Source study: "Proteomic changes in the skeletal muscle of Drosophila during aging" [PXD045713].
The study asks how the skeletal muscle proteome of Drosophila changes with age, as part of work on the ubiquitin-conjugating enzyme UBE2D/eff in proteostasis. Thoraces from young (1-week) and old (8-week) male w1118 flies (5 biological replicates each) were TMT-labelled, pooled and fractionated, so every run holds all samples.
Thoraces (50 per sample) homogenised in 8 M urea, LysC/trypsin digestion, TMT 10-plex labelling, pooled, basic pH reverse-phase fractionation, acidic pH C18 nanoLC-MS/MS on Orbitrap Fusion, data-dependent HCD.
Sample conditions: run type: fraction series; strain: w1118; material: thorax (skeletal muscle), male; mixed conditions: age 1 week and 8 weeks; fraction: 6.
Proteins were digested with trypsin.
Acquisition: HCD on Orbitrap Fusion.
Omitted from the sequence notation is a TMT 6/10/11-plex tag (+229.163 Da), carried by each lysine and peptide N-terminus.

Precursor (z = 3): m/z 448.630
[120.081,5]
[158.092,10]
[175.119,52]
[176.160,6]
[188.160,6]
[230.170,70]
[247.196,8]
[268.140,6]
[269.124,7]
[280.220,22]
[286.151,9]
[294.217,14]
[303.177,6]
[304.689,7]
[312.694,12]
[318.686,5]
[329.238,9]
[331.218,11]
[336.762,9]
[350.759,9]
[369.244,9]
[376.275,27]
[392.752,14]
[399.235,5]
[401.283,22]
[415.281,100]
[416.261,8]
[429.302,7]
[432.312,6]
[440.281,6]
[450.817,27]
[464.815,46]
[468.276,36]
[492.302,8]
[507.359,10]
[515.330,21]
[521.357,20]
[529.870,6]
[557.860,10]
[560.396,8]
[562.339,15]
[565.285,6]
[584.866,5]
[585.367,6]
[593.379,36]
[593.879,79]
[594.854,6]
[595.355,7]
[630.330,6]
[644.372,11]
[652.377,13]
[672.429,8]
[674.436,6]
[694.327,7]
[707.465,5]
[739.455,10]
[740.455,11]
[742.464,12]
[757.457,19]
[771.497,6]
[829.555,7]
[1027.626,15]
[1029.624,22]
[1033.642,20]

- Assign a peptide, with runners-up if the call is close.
  KLEVLQR - confident

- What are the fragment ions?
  {"415.281": "b3++", "230.170": "intact tag", "175.119": "y1", "464.815": "b4++", "515.330": "y4", "521.357": "b5++", "757.457": "y6", "294.217": "b1++", "644.372": "y5", "158.092": "y1-NH3", "286.151": "y2-NH3", "350.759": "b2++", "416.261": "y3", "829.555": "b3", "303.177": "y2", "399.235": "y3-NH3"}